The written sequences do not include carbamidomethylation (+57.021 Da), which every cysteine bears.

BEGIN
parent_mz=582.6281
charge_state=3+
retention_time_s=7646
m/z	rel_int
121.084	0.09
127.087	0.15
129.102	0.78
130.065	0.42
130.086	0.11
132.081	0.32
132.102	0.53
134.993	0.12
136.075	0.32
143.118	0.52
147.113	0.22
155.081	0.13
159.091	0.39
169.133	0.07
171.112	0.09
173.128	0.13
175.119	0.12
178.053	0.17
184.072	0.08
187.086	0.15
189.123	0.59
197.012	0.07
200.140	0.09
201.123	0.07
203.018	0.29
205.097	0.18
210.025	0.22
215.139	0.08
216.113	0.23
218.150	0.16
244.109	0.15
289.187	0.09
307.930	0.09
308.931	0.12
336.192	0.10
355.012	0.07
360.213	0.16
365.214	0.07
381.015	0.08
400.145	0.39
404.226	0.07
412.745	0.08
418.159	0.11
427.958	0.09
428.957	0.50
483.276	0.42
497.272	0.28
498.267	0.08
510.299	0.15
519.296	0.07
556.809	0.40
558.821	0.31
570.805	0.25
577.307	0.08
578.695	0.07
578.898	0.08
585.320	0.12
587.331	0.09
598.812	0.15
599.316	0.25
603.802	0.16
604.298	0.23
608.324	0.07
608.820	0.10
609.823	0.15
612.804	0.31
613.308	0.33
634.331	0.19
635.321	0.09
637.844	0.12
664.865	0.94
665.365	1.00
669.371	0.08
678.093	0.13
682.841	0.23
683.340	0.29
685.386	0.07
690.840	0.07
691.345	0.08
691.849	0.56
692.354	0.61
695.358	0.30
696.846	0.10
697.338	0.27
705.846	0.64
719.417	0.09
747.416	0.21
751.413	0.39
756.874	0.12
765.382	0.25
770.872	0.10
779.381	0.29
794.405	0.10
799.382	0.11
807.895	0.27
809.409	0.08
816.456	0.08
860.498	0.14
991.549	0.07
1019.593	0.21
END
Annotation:
y1	132.102
y2	189.123
y3	336.192
y12++	664.865
y15++	809.409
b4	418.159
b12++	612.804
b13++	705.846
b14++	779.381
b15++	807.895
y2-H2O	171.112
b4-H2O	400.145
b12-H2O++	603.802
b12-NH3++	604.298
b13-H2O++	696.846
b13-NH3++	697.338
b14-NH3++	770.872
b15-NH3++	799.382
imm. W	159.091
b12++ iso1	613.308
y12++ iso1	665.365
Candidates, best first:
1. QSSDPRRGGVPSWFGL 90%
Elemental formula: C77H116N24O23
Calculated mass: 1744.8645 Da
Mass error: -1.2 ppm
Explained intensity: 33%
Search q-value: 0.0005
Protein: Large ribosomal subunit protein uL23m (MRPL23, Q16540)
Protein positions: 138-153
Residues whose order the peaks leave open: S2-D4, P5-S12

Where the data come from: Species listed for the study: Homo sapiens and Mus musculus. Proteolytic enzyme: trypsin. Tandem mass spectra were obtained on Q Exactive.